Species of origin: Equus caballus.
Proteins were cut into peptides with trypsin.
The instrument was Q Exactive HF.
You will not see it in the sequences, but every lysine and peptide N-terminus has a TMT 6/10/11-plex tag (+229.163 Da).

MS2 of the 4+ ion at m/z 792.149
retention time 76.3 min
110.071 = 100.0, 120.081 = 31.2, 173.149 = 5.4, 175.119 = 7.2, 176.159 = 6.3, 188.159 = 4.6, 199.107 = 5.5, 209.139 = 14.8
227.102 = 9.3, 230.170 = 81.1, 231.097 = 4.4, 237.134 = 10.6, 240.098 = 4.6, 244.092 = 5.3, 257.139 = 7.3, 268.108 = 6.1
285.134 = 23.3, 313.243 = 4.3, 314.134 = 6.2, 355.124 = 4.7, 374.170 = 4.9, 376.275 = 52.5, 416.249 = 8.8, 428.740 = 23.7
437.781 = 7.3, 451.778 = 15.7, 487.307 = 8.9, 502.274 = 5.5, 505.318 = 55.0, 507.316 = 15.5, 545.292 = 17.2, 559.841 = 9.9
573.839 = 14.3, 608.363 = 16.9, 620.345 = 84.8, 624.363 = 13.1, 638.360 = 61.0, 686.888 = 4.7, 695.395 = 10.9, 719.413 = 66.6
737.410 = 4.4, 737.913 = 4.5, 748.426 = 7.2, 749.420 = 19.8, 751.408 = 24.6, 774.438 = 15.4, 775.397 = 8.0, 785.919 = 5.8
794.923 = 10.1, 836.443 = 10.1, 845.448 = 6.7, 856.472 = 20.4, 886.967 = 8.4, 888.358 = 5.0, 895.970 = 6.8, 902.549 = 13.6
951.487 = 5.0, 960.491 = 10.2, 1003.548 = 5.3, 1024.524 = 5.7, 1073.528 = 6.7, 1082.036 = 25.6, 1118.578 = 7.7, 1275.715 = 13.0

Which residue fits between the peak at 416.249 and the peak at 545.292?
The two peaks differ by 129.043; this matches glutamate (E), residue mass 129.043.

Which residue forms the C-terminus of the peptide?
Lysine (K)

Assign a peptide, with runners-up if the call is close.
WEKPFEPESTTEQDFHVDEK, probability 99%

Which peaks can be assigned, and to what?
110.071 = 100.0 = imm H, 120.081 = 31.2 = imm F, 173.149 = 5.4 = ?, 175.119 = 7.2 = ?, 176.159 = 6.3 = ?, 188.159 = 4.6 = ?, 199.107 = 5.5 = int EP-CO, 209.139 = 14.8 = int HV-CO
227.102 = 9.3 = int EP, 230.170 = 81.1 = tag ion, 231.097 = 4.4 = int TE, 237.134 = 10.6 = int HV, 240.098 = 4.6 = ?, 244.092 = 5.3 = int QD, 257.139 = 7.3 = int FH-CO, 268.108 = 6.1 = ?
285.134 = 23.3 = int FH, 313.243 = 4.3 = ?, 314.134 = 6.2 = int PES, 355.124 = 4.7 = ?, 374.170 = 4.9 = int PFE, 376.275 = 52.5 = y1, 416.249 = 8.8 = b1, 428.740 = 23.7 = y5++
437.781 = 7.3 = ?, 451.778 = 15.7 = b3++, 487.307 = 8.9 = y2-H2O, 502.274 = 5.5 = y6++, 505.318 = 55.0 = y2, 507.316 = 15.5 = ?, 545.292 = 17.2 = b2, 559.841 = 9.9 = ?
573.839 = 14.3 = b5++, 608.363 = 16.9 = ?, 620.345 = 84.8 = y3, 624.363 = 13.1 = ?, 638.360 = 61.0 = b6++, 686.888 = 4.7 = b7++, 695.395 = 10.9 = ?, 719.413 = 66.6 = y4
737.410 = 4.4 = ?, 737.913 = 4.5 = ?, 748.426 = 7.2 = ?, 749.420 = 19.8 = ?, 751.408 = 24.6 = b8++, 774.438 = 15.4 = ?, 775.397 = 8.0 = ?, 785.919 = 5.8 = b9-H2O++
794.923 = 10.1 = b9++, 836.443 = 10.1 = b10-H2O++, 845.448 = 6.7 = b10++, 856.472 = 20.4 = y5, 886.967 = 8.4 = b11-H2O++, 888.358 = 5.0 = ?, 895.970 = 6.8 = b11++, 902.549 = 13.6 = b3
951.487 = 5.0 = b12-H2O++, 960.491 = 10.2 = b12++, 1003.548 = 5.3 = y6, 1024.524 = 5.7 = b13++, 1073.528 = 6.7 = b14-NH3++, 1082.036 = 25.6 = b14++, 1118.578 = 7.7 = y7, 1275.715 = 13.0 = b6